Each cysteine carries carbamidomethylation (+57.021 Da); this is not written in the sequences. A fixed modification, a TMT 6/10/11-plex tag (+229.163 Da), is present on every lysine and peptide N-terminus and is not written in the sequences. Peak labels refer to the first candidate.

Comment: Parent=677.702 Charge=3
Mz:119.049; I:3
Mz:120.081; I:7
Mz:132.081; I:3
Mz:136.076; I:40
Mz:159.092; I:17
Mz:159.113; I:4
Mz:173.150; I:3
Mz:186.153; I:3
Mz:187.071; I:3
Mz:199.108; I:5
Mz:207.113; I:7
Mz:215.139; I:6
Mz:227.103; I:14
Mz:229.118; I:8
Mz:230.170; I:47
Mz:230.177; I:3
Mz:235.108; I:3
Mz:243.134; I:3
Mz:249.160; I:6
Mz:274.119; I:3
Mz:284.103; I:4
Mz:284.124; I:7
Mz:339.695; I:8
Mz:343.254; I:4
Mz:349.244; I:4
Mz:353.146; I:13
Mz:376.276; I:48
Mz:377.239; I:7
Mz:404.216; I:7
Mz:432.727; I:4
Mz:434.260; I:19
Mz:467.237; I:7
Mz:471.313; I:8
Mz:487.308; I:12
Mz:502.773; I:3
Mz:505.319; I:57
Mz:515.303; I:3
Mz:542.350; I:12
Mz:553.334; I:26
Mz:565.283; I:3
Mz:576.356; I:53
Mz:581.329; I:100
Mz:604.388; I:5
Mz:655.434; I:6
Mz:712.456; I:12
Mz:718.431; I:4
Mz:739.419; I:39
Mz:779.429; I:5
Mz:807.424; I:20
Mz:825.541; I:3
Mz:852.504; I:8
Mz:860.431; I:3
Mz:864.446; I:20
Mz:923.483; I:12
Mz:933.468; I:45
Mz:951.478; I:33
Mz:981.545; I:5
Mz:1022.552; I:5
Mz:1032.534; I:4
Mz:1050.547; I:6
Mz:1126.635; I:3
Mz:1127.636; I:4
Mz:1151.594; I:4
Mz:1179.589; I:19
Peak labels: F immonium (120.081), Y immonium (136.076), internal EG (187.071), internal PE-CO (199.108), internal YA-CO (207.113), internal EL-CO (215.139), internal PE (227.103), internal VE (229.118), cleaved tag (230.170), internal YA (235.108), internal EL (243.134), internal PEG (284.124), a1 (349.244), y1 (376.276), b1 (377.239), b2 (434.260), y2-H2O (487.308), y2 (505.319), a3 (553.334), y3 (576.356), b3 (581.329), y4 (739.419), a5 (779.429), b5 (807.424), y5 (852.504), b6 (864.446), a7 (923.483), b7-H2O (933.468), b7 (951.478), y6 (981.545), a8 (1022.552), b8-H2O (1032.534), b8 (1050.547), a9 (1151.594), b9 (1179.589)
Best hit: FGFPEGSVELYAEK, 0.99
Modifications: only the fixed ones
Theoretical neutral mass: 2030.0766 Da
Intensity explained: 81%
Bond coverage: 12 of 13
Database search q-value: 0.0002
Protein: Small ribosomal subunit protein uS3 (RPS3, P23396)
Protein positions: 77-90
Protein's organism: Homo sapiens
Further peaks fit a co-eluting peptide: IQALGLGEDWNVEK, 3+, precursor 677.38. Ions: b2 (471.313), b3 (542.350), y3 (604.388), b4 (655.434), b5 (712.456), y4 (718.431), b6 (825.541), b9 (1126.635)

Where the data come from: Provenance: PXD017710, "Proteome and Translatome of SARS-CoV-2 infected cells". Organism of origin: Homo sapiens. Experimental condition: run type: fraction series; material: cells; fraction: 5. Proteins were cut into peptides with trypsin. MS instrument: Q Exactive HF | fragmentation: HCD.